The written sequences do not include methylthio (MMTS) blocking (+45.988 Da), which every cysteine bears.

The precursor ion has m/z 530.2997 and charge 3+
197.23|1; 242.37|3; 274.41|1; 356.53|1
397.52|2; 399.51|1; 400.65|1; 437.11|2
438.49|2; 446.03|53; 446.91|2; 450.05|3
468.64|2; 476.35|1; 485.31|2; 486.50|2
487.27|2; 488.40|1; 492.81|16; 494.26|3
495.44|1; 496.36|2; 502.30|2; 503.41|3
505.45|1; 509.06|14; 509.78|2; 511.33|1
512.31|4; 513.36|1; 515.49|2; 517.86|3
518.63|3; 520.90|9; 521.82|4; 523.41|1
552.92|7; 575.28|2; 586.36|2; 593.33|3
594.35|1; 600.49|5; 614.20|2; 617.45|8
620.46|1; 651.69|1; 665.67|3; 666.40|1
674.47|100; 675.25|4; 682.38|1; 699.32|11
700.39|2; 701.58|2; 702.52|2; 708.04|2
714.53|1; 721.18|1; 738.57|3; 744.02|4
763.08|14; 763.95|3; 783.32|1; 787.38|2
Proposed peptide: IKNEVDPTLTFRR
Posterior probability: 0.99
Modifications: none; Elemental formula: C70H117N21O21; Precursor mass error: +2.5 ppm; Cleavages seen: 6 of 12; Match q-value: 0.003; Protein: Succinate dehydrogenase [ubiquinone] iron-sulfur subunit, mitochondrial (BEMITA_LOCUS572, A0A9P0EVT8); Location: 78-90; Observed mass: 1587.877 Da; Order taken from the database: P7-R13
Ions assigned:
446.03  y7(2+)
503.41  y8(2+)
552.92  y9(2+)
617.45  y10(2+)
674.47  y11(2+)
738.57  y12(2+)
492.81  y12(3+)
242.37  b2
485.31  b4
699.32  b6
700.39  b6 13C

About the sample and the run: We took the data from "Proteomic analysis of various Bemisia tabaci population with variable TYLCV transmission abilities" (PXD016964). The sample originates from Bemisia tabaci. Digest: trypsin. The instrument in this experiment was LTQ Orbitrap Velos. Fragment tolerance: 0.5 m/z.